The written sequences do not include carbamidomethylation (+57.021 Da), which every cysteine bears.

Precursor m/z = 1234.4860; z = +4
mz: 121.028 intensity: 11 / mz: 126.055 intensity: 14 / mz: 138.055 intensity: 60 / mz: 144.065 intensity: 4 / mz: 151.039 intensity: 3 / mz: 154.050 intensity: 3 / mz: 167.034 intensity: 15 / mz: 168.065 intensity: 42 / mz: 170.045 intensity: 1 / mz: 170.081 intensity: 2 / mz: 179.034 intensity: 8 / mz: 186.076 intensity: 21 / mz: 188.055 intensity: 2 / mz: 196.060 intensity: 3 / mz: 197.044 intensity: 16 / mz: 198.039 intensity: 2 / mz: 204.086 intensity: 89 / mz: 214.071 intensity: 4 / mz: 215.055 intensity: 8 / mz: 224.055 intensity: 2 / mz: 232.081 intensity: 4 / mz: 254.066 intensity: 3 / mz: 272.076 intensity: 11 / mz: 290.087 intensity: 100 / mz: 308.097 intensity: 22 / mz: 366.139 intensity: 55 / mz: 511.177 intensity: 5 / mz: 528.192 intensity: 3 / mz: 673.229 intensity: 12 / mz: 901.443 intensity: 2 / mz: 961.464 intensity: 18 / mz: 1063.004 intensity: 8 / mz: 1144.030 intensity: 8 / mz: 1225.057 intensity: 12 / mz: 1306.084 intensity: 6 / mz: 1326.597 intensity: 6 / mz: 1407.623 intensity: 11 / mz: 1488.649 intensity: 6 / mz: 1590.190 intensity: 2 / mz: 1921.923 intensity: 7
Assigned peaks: no ion series assigned
Candidates, best first: none found
Neutral mass: 4933.915 Da

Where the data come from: Origin (species): Mus musculus. The sample: material: blood plasma. Proteolysis: trypsin. The experiment used HCD for fragmentation.